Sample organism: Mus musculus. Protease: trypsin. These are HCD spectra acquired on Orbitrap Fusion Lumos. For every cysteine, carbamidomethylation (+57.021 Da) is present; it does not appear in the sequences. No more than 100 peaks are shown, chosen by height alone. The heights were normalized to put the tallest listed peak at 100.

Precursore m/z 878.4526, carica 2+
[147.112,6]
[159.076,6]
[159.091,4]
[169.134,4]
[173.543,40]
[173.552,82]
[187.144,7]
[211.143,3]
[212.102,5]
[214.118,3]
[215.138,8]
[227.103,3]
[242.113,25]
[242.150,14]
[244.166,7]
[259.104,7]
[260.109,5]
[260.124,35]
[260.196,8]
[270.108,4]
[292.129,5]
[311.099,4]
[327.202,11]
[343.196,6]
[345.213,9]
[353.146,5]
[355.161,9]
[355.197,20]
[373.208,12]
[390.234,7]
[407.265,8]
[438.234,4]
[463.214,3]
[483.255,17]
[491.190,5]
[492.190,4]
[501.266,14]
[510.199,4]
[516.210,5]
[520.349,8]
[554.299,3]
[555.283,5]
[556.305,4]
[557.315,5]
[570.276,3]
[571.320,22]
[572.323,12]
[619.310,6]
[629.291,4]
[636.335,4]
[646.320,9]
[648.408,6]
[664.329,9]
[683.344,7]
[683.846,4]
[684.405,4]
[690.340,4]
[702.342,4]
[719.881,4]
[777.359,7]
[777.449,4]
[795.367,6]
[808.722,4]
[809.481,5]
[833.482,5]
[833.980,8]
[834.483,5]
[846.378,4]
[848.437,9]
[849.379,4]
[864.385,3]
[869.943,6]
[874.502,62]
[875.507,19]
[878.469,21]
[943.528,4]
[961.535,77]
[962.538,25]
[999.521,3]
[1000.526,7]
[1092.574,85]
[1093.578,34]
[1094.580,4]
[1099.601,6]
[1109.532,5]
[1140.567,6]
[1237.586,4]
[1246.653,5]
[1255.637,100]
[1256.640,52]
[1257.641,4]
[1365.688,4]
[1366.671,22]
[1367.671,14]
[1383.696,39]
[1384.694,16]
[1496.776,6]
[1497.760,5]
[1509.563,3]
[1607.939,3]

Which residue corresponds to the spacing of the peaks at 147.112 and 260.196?
A residue mass of 113.084, that of leucine or isoleucine (L/I), matches the observed gap of 113.084.

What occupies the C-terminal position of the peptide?
That is lysine (K).

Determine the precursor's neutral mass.
In daltons, 1754.891, from (m/z − 1.00728) × 2.

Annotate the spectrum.
147.112 = y1; 260.196 = y2; 407.265 = y3; 520.349 = y4; 648.408 = y5; 777.449 = y6; 874.502 = y7; 961.535 = y8; 1092.574 = y9; 1255.637 = y10; 1383.696 = y11; 1496.776 = y12; 159.076 = b2; 260.124 = b3; 373.208 = b4; 501.266 = b5; 664.329 = b6; 795.367 = b7; 390.234 = y3-NH3; 943.528 = y8-H2O; 1365.688 = y11-H2O; 1366.671 = y11-NH3; 683.344 = y11-H2O++; 242.113 = b3-H2O; 355.197 = b4-H2O; 483.255 = b5-H2O; 646.320 = b6-H2O; 777.359 = b7-H2O; 864.385 = b8-H2O; 345.213 = a4; 636.335 = a6; 869.943 = parent-NH3++; 187.144 = int. TL-CO; 215.138 = int. TL; 227.103 = int. PE; 242.150 = int. LQ; 292.129 = int. QY; 343.196 = int. TLQ; 355.161 = int. PEQ; 510.199 = int. QYMS; 683.846 = y11-H2O++ 13C; 875.507 = y7 13C; 962.538 = y8 13C; 1093.578 = y9 13C; 1094.580 = y9 13C2; 1256.640 = y10 13C; 1257.641 = y10 13C2; 1367.671 = y11-NH3 13C; 1384.694 = y11 13C

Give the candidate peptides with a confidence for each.
TGTLQYMSPEQLFLK
Probability correct: 0.99

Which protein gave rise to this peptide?
Interferon-induced, double-stranded RNA-activated protein kinase (Eif2ak2, Q03963), residues 412 to 426.